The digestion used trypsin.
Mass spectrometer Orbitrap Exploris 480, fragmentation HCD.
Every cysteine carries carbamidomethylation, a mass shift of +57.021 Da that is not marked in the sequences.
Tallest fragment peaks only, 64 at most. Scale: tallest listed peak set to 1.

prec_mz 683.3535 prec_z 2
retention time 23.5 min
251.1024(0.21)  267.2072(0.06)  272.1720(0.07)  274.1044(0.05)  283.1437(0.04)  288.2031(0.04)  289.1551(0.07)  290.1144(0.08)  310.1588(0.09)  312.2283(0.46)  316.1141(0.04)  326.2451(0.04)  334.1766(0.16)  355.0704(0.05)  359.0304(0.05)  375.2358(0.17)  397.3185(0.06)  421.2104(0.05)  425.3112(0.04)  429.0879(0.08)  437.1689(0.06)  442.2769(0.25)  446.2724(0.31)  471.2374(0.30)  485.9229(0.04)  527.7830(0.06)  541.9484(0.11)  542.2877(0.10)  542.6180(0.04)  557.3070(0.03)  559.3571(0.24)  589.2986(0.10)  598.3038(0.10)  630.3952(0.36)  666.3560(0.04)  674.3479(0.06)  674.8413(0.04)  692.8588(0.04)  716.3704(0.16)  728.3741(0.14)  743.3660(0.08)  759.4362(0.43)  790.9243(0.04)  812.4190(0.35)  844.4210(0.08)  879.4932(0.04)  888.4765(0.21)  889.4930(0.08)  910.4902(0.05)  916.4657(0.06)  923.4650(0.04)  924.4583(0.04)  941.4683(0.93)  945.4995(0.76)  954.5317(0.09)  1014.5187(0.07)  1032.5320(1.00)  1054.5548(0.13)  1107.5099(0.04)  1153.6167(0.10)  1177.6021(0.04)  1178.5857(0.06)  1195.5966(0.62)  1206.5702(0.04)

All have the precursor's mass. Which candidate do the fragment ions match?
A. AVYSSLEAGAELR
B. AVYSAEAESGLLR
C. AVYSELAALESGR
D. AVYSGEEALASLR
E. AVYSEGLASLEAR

D
Number of matched b and y ions: 7 for A, 7 for B, 6 for C, 13 for D and 7 for E.

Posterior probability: 99%
Fragment assignments:
- YS internal, 251.1024
- SGE internal, 274.1044
- y2+, 288.2031
- GEE internal, 316.1141
- b3+, 334.1766
- y3+, 375.2358
- b4+, 421.2104
- YSGE internal, 437.1689
- y4+, 446.2724
- y5+, 559.3571
- y11-H2O++, 589.2986
- y11++, 598.3038
- y6+, 630.3952
- precursor-H2O++, 674.3479
- precursor-NH3++, 674.8413
- y7+, 759.4362
- y8+, 888.4765
- y9+, 945.4995
- y10-H2O+, 1014.5187
- y10+, 1032.5320
- y11+, 1195.5966
Another precursor seems to contribute: LVVLPTGEDPVAR/2 at m/z 683.39, with b3+ 312.2283, b4+ 425.3112, y4+ 442.2769, y5+ 557.3070, y7+ 743.3660, y8+ 844.4210, y9+ 941.4683, y10+ 1054.5548, y11+ 1153.6167